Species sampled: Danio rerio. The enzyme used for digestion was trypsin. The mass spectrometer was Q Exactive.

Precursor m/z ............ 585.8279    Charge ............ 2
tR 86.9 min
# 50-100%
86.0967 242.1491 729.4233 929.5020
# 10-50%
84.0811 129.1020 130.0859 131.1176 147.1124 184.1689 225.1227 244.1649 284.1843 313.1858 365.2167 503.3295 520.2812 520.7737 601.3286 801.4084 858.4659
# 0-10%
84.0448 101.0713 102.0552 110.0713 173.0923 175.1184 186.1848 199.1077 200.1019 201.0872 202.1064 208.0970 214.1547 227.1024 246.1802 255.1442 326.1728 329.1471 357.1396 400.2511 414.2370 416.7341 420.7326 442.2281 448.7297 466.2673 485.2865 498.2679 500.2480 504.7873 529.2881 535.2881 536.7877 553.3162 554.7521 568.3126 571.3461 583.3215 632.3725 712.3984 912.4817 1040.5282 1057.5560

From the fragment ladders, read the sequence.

Converting the precursor at m/z 585.8279 (2+) to neutral mass gives 1169.641 Da.

Starting from water plus a proton (19.018), the y series reads from the C-terminus:
y1 147.1124: +128.0946 = K
y ion 503.3295: +356.2171 = an unresolved gap
y ion 632.3725: +129.0430 = E
y ion 729.4233: +97.0508 = P
y ion 858.4659: +129.0426 = E
y ion 929.5020: +71.0361 = A
y ion 1057.5560: +128.0540 = Q
Last y -> MH+ (whole peptide): 113.09 = L/I

b ladder, starting at 1.007 for a proton, read from the N-terminus:
b2 242.1491: +241.1418 = a gap that fits L/I + Q (order open)
b3 313.1858: +71.0367 = A
b4 442.2281: +129.0423 = E

Partial sequence: LQAEPE{356.2171}K. L stands for leucine or isoleucine, which have the same mass.

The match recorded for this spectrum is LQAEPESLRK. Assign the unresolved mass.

356.2171: SLR, 356.217 by calculation
The peptide's calculated mass is 1169.640 Da.

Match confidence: very strong, 99%
Matched peaks: 147.11 y1 +K; 503.33 y4 +SLR; 632.37 y5 +E; 729.42 y6 +P; 365.22 y6^2; 858.47 y7 +E; 929.50 y8 +A; 1057.56 y9 +Q; 529.29 y9^2; 242.15 b2 +LQ; 313.19 b3 +A; 442.23 b4 +E; 129.10 y1-H2O; 130.09 y1-NH3; 712.40 y6-NH3; 420.73 y7-H2O^2; 912.48 y8-NH3; 1040.53 y9-NH3; 520.28 y9-H2O^2; 520.77 y9-NH3^2; 225.12 b2-NH3; 214.15 a2; 414.24 a4; 173.09 internal AE-CO; 199.11 internal EP-CO; 200.10 internal QA; 201.09 internal AE; 227.10 internal EP; 329.15 internal QAE; 583.32 internal PESLR; 84.04 imm. E-H2O; 84.08 imm. K-NH3; 86.10 imm. L/I; 101.07 imm. Q; 102.06 imm. E